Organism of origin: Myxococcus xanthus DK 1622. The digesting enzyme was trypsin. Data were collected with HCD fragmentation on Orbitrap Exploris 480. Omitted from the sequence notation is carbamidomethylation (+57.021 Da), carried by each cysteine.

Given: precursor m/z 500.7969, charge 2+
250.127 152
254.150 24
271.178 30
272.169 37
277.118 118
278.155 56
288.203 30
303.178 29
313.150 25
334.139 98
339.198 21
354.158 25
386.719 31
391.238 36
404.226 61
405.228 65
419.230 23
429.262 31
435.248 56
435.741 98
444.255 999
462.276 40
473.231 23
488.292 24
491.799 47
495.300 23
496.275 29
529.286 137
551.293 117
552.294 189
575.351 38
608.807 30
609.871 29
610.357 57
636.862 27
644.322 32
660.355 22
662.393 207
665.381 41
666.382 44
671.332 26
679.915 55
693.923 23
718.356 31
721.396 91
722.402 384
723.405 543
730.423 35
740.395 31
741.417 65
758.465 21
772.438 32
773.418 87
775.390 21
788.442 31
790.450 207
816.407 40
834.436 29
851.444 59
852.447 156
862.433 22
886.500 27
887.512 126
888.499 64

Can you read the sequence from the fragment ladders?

The neutral mass of the precursor (m/z 500.7969, 2+) is 999.579 Da.

y ladder, read from the C-terminal end, beginning with water plus a proton (19.018):
y2 278.155: +259.137 = a mass that would fit K + M
y3 391.238: +113.083 = L/I
y4 462.276: +71.038 = A
y5 575.351: +113.075 = L/I
y6 662.393: +87.042 = S
y7 790.450: +128.057 = Q
y8 887.512: +97.062 = P
Taking the last y ion from MH+ leaves 113.07 = L/I

Take a proton (1.007) as the start and read the b series from the N-terminus:
b? 339.198: +338.191 = a gap (residues unknown)
b? 610.357: +271.159 = a gap (residues unknown)
Subtracting water and the last b ion from MH+: 372.22 = a gap (residues unknown)

Result: LPQSLAL(259.137 Da), incomplete where a mass is shown. Any L could be I.

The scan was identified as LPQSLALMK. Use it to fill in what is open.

- MK: calculated 259.135, observed 259.137
Its calculated mass is 999.579 Da, and the precursor gives 999.579.

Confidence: 99%
Fragment assignments: 278.155 (y2), 391.238 (y3), 462.276 (y4), 575.351 (y5), 662.393 (y6), 790.450 (y7), 887.512 (y8), 444.255 (y8++), 339.198 (b3), 610.357 (b6), 772.438 (y7-H2O), 773.418 (y7-NH3), 386.719 (y7-H2O++), 435.248 (y8-H2O++), 435.741 (y8-NH3++), 491.799 (prec-H2O++), 313.150 (int PQS)
Probably mixed in: FEGLFTGAR, 2+, precursor 499.26. Ions: 277.118 (b2), 303.178 (y3), 334.139 (b3), 404.226 (y4), 551.293 (y5), 721.396 (y7)